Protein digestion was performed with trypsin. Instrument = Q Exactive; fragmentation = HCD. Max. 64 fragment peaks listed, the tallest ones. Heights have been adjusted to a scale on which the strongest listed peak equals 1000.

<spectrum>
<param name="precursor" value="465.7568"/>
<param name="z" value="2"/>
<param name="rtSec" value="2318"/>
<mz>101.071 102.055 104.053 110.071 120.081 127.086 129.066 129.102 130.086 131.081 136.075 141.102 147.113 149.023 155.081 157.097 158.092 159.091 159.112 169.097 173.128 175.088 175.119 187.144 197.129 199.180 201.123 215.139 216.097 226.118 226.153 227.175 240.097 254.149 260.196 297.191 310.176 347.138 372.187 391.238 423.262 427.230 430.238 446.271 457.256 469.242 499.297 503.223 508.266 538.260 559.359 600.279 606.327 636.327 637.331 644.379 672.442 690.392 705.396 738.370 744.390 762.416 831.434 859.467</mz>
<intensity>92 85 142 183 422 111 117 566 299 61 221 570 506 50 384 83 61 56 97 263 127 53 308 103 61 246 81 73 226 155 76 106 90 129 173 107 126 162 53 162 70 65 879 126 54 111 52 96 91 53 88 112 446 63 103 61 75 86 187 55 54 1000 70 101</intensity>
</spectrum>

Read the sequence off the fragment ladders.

The 2+ precursor ion, m/z 465.7568, has neutral mass 929.499 Da.

Start at 19.018 (water plus a proton) and follow the y series from the C-terminus:
y1 147.113: +128.095 = K
y2 260.196: +113.083 = L/I
y3 391.238: +131.042 = M
y5 606.327: +215.089 = possibly N + T, or Q + S (order not shown)
y6 705.396: +99.069 = V
y7 762.416: +57.020 = G
y8 859.467: +97.051 = P
Step from the final y ion to the whole peptide (MH+): 71.04 = A

Starting from a proton (1.007), the b series reads from the N-terminus:
b2 169.097: +168.090 = possibly A + P (order not shown)
b3 226.118: +57.021 = G

Combined: APGV[215.089 Da]MLK. These steps give only the mass of each gap. Mass does not tell L from I, so L stands for either.

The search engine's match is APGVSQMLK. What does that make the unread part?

- SQ: calculated 215.091, observed 215.089
Calculated mass 929.500 Da; observed 929.499 Da.

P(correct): 99%
Labelled peaks: 101.071: immonium Q, 104.053: immonium M, 127.086: internal PG-28, 129.102: y1-18, 130.086: y1-17, 141.102: a2, 147.113: y1, 155.081: internal PG, 157.097: internal GV, 169.097: b2, 216.097: internal SQ, 226.118: b3, 254.149: internal PGV, 260.196: y2, 347.138: internal SQM, 372.187: internal GVSQ, 391.238: y3, 430.238: y8(2+), 469.242: internal PGVSQ, 600.279: internal PGVSQM, 606.327: y5, 705.396: y6, 762.416: y7, 859.467: y8